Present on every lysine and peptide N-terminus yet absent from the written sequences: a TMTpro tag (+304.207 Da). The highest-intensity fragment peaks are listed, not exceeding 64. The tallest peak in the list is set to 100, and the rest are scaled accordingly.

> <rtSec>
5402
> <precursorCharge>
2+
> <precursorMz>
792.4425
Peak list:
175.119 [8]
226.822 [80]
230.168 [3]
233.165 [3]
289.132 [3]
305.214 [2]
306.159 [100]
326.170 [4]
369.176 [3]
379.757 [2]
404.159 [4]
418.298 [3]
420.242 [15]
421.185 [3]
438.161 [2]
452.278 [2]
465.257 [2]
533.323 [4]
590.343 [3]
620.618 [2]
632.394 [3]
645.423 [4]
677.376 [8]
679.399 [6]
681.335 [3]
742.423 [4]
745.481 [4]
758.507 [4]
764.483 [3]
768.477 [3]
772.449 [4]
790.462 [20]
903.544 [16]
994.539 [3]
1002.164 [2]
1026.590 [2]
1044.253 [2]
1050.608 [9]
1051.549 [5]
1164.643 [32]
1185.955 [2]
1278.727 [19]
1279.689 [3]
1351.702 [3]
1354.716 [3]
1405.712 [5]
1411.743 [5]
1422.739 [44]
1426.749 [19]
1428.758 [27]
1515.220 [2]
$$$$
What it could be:
* DLGSLIFIDMR - near certain
Mods: only the fixed ones; Molecular formula: C65[13C]7H119N15[15N]2O20S; Monoisotopic mass: 1582.8714 Da; Precursor error: -0.6 ppm; Intensity explained: 51%; Bond coverage: 10 of 10; Order not shown by the fragments: none
Peak assignments:
y1+	175.119
y2-NH3+	289.132
tag ion	305.214
y2+	306.159
y3-NH3+	404.159
b1+	420.242
y3+	421.185
b2+	533.323
b3+	590.343
b4+	677.376
y5+	681.335
b5-H2O+	772.449
b5+	790.462
b6+	903.544
y8+	994.539
b7+	1050.608
y9+	1051.549
y10+	1164.643
b9+	1278.727

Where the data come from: enzyme=trypsin. Which instrument? Orbitrap Fusion Lumos.